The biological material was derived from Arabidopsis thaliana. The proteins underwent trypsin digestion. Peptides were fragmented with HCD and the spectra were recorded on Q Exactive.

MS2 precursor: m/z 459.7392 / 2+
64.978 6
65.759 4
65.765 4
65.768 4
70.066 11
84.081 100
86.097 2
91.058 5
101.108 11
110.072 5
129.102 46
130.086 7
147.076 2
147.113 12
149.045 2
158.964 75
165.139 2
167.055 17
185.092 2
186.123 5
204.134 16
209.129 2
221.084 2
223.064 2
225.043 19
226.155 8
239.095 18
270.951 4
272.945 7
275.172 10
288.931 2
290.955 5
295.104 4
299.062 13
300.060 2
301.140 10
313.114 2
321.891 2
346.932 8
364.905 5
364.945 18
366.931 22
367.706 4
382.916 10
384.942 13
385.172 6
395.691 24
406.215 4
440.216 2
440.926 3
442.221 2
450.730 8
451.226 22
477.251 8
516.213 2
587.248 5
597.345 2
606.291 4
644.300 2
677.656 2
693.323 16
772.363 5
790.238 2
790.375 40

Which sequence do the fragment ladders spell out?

For the precursor at m/z 459.7392 in charge state 2+, the neutral mass is 917.464 Da.

y series, reading in from the C-terminus, initial value water plus a proton (19.018):
y1 147.113: +128.095 = K
y2 204.134: +57.021 = G
y3 275.172: +71.038 = A
y4 406.215: +131.043 = M
y5 477.251: +71.036 = A
y6 606.291: +129.040 = E
y7 693.323: +87.032 = S
y8 790.375: +97.052 = P
MH+ minus the last y ion: 128.10 = K

The b series is read from the N-terminus and starts from a proton (1.007):
b2 226.155: +225.148 = possibly K + P (order not shown)
b? 644.300: +418.145 = an unread stretch
b? 772.363: +128.063 = possibly Q, or A + G (order not shown)
Gap from the last b ion to MH+ - H2O: 128.10 = K

Answer: the peptide is KPSEAMAGK, with calculated mass 917.464 Da.

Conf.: very high
Annotated peaks:
- imm(P), 70.066
- imm(K-NH3), 84.081
- a(1), 101.108
- y(1)-H2O, 129.102
- y(1)-NH3, 130.086
- y(1), 147.113
- y(2)-H2O, 186.123
- y(2), 204.134
- b(2)-NH3, 209.129
- b(2), 226.155
- y(3), 275.172
- internal-PSEA, 385.172
- y(8)++, 395.691
- y(4), 406.215
- p-H2O++, 450.730
- p-NH3++, 451.226
- y(5), 477.251
- internal-PSEAM, 516.213
- internal-PSEAMA, 587.248
- y(6), 606.291
- b(6), 644.300
- y(7), 693.323
- b(8), 772.363
- y(8), 790.375